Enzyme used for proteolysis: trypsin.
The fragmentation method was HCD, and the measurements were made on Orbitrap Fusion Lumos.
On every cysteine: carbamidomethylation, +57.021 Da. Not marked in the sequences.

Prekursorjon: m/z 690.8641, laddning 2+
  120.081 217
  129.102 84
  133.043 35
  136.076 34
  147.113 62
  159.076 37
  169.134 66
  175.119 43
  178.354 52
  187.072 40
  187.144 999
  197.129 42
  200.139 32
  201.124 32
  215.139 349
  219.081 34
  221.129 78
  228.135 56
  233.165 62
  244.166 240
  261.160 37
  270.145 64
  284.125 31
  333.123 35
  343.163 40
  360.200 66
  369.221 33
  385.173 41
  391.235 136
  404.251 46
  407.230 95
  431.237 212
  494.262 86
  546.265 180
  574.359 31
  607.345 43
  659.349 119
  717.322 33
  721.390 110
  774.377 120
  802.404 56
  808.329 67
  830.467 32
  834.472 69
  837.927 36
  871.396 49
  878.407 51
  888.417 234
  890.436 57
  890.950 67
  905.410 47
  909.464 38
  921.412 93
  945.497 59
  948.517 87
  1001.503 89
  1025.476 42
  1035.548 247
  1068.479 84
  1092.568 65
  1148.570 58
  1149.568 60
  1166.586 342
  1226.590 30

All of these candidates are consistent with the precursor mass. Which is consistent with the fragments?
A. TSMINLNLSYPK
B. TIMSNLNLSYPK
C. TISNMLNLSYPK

Select B (TIMSNLNLSYPK). Ion matches (b and y): 9 for A, 12 for B and 10 for C.

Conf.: 99%
Matched peaks: 129.102 -> y1-H2O | 136.076 -> immonium Y | 147.113 -> y1 | 187.144 -> a2 | 197.129 -> b2-H2O | 200.139 -> internal NL-CO | 201.124 -> internal LS | 215.139 -> b2 | 219.081 -> internal MS | 228.135 -> internal NL | 244.166 -> y2 | 333.123 -> internal MSN | 407.230 -> y3 | 494.262 -> y4 | 607.345 -> y5 | 721.390 -> y6 | 774.377 -> b7 | 834.472 -> y7 | 948.517 -> y8 | 1035.548 -> y9 | 1148.570 -> y10-H2O | 1149.568 -> y10-NH3 | 1166.586 -> y10
Further peaks fit a co-eluting peptide: SSIFDANAGIGLSK (2+, m/z 690.36): 404.251 -> y4 | 574.359 -> y6 | 945.497 -> y10 | 1092.568 -> y11